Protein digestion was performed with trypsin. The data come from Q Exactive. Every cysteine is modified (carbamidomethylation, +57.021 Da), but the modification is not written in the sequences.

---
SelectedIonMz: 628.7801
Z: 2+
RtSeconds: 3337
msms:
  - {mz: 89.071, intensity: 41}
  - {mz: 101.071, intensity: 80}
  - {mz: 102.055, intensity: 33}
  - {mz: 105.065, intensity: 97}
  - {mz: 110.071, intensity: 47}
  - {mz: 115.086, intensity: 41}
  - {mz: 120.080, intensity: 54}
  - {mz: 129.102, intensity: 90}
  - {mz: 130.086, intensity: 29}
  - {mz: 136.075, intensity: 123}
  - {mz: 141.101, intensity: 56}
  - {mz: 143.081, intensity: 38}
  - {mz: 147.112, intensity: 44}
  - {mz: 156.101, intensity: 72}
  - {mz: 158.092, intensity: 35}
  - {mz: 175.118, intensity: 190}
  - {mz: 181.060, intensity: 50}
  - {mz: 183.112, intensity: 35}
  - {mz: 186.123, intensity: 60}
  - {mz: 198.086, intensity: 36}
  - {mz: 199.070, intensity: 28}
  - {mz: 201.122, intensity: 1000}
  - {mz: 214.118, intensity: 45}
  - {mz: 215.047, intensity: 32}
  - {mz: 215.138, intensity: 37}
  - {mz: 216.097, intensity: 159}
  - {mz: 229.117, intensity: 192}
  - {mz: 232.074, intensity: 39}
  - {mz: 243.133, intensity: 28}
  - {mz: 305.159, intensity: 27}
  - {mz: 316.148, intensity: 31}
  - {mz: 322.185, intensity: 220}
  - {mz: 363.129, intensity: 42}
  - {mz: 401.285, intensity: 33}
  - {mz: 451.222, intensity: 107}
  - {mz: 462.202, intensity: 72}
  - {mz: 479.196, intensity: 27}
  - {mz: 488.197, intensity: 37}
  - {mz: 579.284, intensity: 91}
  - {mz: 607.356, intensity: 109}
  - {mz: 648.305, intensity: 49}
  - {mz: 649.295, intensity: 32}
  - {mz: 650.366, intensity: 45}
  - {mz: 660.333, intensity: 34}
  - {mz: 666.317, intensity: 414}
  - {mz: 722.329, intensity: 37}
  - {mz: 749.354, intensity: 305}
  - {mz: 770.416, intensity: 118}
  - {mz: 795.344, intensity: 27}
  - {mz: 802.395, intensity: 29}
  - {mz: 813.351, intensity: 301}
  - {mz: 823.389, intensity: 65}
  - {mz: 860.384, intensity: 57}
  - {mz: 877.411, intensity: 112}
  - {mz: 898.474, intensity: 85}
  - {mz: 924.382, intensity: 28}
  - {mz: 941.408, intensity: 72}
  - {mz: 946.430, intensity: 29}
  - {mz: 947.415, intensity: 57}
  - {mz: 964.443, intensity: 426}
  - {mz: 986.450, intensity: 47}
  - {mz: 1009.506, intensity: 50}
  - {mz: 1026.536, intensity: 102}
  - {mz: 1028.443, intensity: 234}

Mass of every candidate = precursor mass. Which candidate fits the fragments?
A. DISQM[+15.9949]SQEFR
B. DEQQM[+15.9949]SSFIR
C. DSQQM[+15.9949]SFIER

(A)
Totals of matched b and y ions: 9 for A, 1 for B and 1 for C.

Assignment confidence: very strong, 99%
Labelled peaks: a2 at 201.12; y8-CH4SO at 964.44; y5 at 666.32; y6-CH4SO at 749.35; y6 at 813.35; y8 at 1028.44; y2 at 322.19; b2 at 229.12; y1 at 175.12; internal SQ at 216.10; y7-CH4SO at 877.41; y4 at 579.28; immonium Q at 101.07; y7-H2O++ at 462.20; y7 at 941.41; immonium F at 120.08; y5-H2O at 648.31; internal SQM[+15.9949] at 363.13; internal SQ-H2O at 198.09; y1-NH3 at 158.09; immonium E at 102.06; y5-NH3 at 649.30; b3 at 316.15; y7-NH3 at 924.38; y6-H2O at 795.34; y2-NH3 at 305.16